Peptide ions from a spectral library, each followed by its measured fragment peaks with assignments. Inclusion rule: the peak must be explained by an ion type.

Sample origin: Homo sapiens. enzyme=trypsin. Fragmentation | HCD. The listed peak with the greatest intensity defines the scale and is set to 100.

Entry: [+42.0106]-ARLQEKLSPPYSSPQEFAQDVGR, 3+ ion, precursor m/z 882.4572
m=136.078 i=18 (imm. Y)
m=175.122 i=17 (y1+)
m=232.145 i=17 (y2+)
m=331.214 i=96 (y3+)
m=355.164 i=8 (internal-PQE)
m=358.182 i=12 (internal-PPY)
m=432.751 i=13 (b7-NH3++)
m=442.198 i=9 (internal-SPQE)
m=445.213 i=8 (internal-SPPY)
m=446.242 i=10 (y4+)
m=573.790 i=80 (y10++)
m=574.300 i=56 (y5+)
m=645.344 i=50 (y6+)
m=750.397 i=12 (b13++)
m=768.434 i=30 (b6+)
m=792.416 i=95 (y7+)
m=839.417 i=91 (y15++)
m=921.453 i=74 (y8+)
m=1049.510 i=15 (y9+)
m=1146.578 i=100 (y10+)
m=1149.553 i=16 (b20-NH3++)
m=1233.620 i=14 (y11+)
m=1320.644 i=24 (y12+)
m=1580.741 i=25 (y14+)
ID confidence: 0.98

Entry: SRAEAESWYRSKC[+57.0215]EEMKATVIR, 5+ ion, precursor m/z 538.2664
m=102.055 i=94 (imm. E)
m=133.043 i=17 (imm. C(cam))
m=136.076 i=61 (imm. Y)
m=155.081 i=19 (internal-AT-H2O)
m=158.093 i=13 (b3++)
m=159.092 i=82 (imm. W)
m=173.092 i=22 (internal-AT)
m=173.129 i=44 (internal-TV-CO)
m=175.119 i=87 (y1+)
m=201.087 i=23 (internal-AE)
m=201.123 i=24 (internal-TV)
m=227.114 i=21 (b2-NH3+)
m=244.140 i=16 (b2+)
m=288.203 i=36 (y2+)
m=315.178 i=17 (b3+)
m=387.272 i=39 (y3+)
m=409.750 i=15 (y7++)
m=416.226 i=20 (a4+)
m=444.221 i=96 (b4+)
m=487.262 i=21 (a5+)
m=488.320 i=65 (y4+)
m=515.258 i=100 (b5+)
m=559.357 i=90 (y5+)
m=590.973 i=61 (y14+++)
m=616.304 i=13 (a6+)
m=644.300 i=56 (b6+)
m=652.998 i=51 (y15+++)
m=682.009 i=51 (y16+++)
m=682.343 i=78 (y16+++ iso1)
m=687.451 i=32 (y6+)
m=731.332 i=26 (b7+)
m=818.493 i=21 (y7+)
ID confidence: 0.99